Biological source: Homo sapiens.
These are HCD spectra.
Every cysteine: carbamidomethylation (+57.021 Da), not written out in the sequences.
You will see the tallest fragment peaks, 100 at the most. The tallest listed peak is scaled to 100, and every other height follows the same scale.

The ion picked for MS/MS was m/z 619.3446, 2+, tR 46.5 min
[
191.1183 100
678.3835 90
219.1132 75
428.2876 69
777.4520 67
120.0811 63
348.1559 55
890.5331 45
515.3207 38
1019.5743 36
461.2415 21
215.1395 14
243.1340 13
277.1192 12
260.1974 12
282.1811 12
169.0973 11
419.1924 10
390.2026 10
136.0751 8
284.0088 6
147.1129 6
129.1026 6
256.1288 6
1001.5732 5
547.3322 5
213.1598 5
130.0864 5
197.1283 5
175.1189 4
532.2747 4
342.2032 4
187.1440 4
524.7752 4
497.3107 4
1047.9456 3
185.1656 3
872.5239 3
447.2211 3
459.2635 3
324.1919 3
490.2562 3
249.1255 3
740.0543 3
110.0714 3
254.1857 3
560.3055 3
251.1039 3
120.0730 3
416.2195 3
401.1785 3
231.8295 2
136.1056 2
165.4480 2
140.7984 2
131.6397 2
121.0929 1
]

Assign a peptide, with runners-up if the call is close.
AFELVYSPAIK (secure, 99%)

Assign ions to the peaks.
120.0811 = immonium F, 129.1026 = y1-H2O, 130.0864 = y1-NH3, 136.0751 = immonium Y, 147.1129 = y1, 169.0973 = PA internal, 185.1656 = LV-CO internal, 191.1183 = a2, 213.1598 = LV internal, 215.1395 = EL-CO internal, 219.1132 = b2, 243.1340 = EL internal, 249.1255 = FE-CO internal, 251.1039 = YS internal, 256.1288 = SPA internal, 260.1974 = y2, 277.1192 = FE internal, 282.1811 = PAI internal, 324.1919 = ELV-H2O internal, 342.2032 = ELV internal, 348.1559 = b3, 390.2026 = FEL internal, 419.1924 = YSPA internal, 428.2876 = y4, 447.2211 = VYSP internal, 461.2415 = b4, 497.3107 = y5-H2O, 515.3207 = y5, 560.3055 = b5, 678.3835 = y6, 777.4520 = y7, 872.5239 = y8-H2O, 890.5331 = y8, 1001.5732 = y9-H2O, 1019.5743 = y9